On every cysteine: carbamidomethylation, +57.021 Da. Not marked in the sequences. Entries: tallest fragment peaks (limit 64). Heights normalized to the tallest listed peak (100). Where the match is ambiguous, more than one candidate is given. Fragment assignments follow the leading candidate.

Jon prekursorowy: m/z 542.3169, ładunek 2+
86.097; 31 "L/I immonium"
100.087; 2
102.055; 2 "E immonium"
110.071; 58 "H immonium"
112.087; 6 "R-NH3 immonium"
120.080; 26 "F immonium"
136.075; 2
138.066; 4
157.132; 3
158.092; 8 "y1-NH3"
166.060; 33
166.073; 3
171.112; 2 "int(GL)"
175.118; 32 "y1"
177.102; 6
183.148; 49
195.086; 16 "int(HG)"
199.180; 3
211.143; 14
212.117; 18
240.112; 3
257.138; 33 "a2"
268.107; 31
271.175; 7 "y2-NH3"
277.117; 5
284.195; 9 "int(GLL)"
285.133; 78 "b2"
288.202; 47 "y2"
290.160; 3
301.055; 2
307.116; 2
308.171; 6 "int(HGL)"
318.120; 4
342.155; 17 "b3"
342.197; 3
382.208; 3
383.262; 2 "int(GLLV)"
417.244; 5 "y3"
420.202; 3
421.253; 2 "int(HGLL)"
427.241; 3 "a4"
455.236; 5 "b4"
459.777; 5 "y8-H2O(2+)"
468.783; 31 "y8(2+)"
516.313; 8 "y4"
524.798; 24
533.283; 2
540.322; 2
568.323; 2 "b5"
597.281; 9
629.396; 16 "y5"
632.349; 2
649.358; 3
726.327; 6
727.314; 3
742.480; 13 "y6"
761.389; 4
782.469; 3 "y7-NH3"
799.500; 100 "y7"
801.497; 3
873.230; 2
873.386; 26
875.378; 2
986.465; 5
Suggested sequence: FHGLLVELR (prob. 99%)
Mods: none; Monoisotopic mass: 1082.6237 Da; Precursor mass error: -4.1 ppm; Intensity explained: 66%; Backbone bonds with an ion: 8 of 8; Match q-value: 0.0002; Protein's organism: Nitrospira moscoviensis; Precursor neutral mass: 1082.619 Da

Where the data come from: The sample was sourced from Nitrospira moscoviensis. Digestion of the proteins employed trypsin. Instrument = Q Exactive.